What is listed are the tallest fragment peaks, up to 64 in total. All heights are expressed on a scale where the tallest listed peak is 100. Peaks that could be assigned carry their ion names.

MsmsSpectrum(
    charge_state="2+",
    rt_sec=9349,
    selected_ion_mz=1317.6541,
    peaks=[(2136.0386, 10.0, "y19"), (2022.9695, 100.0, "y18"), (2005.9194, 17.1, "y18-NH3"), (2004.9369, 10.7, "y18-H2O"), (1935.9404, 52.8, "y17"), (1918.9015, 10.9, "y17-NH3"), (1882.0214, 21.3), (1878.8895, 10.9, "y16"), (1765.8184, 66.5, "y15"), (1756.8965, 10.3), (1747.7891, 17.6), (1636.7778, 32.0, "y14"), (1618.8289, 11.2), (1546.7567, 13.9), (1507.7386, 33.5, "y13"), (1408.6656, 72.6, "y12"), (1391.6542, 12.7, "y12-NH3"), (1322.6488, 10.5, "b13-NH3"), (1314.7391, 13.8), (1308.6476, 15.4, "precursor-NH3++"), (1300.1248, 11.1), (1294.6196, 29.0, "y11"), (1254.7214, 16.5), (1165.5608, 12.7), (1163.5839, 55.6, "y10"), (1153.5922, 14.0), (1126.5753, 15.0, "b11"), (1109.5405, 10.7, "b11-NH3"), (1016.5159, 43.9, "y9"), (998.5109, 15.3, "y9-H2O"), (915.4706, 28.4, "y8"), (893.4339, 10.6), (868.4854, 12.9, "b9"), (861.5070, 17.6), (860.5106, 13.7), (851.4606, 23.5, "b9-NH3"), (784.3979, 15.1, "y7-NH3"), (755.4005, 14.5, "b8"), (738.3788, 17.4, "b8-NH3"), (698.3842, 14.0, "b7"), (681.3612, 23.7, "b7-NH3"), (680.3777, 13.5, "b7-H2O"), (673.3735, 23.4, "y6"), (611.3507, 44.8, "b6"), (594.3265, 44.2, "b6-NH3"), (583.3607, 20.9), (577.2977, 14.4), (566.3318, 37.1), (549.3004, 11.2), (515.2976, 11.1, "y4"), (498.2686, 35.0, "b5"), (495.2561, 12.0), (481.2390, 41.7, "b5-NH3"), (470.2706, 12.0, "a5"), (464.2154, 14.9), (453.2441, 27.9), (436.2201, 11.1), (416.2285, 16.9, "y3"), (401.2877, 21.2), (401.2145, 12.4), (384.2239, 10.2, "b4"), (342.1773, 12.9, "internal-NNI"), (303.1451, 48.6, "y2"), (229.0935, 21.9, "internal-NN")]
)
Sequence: LGVNNISGIEEVNMFTNQGTVIHF with an M+1 precursor - 90%
Elemental formula: C116H181N31O37S
Calculated mass: 2632.2955 Da
Share of listed intensity explained: 75%
Bond coverage: 17 of 23
Protein match: Transcription factor BTF3 (BTF3, P20290)
Protein's organism: Homo sapiens

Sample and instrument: The sample under study is from Homo sapiens. Fragmented by HCD.